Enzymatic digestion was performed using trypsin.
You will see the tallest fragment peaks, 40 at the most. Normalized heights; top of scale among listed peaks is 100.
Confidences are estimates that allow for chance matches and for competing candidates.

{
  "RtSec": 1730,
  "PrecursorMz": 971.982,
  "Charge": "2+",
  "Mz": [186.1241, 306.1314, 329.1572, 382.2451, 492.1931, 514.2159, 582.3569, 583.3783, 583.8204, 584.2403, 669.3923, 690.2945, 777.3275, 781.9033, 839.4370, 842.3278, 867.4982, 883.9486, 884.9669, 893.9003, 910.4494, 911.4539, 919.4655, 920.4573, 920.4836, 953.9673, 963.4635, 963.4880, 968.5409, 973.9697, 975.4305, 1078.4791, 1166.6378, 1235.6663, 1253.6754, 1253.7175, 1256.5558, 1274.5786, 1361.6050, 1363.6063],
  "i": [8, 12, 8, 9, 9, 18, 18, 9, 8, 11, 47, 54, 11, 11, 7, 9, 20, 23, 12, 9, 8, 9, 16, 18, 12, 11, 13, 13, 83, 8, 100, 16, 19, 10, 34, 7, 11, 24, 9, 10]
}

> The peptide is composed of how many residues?
19 amino acid residues.

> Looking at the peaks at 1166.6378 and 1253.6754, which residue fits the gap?
A residue mass of 87.0320, that of serine (S), matches the observed gap of 87.0376.

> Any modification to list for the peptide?
Yes, modified as follows: carbamidomethylation on the N-terminus.

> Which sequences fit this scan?
[+57.0215]-KPVTVSPTTPTSPTEGEAS (90%)

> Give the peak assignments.
mz,ion
186.12,b1
306.13,y3
382.25,b3
492.19,y5
514.22,internal PTEGE
582.36,b5
583.82,b11++
669.39,b6
690.29,y7
777.33,y8
781.90,b15-H2O++
867.50,b8
883.95,b17++
910.45,b18-H2O++
919.47,b18++
963.46,precursor-NH3++
968.54,b9
975.43,y10
1166.64,b11
1235.67,b12-H2O
1253.68,b12
1256.56,y13-H2O
1274.58,y13
1361.61,y14

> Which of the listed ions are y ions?
y3, y5, y7, y8, y10, y13 and y14.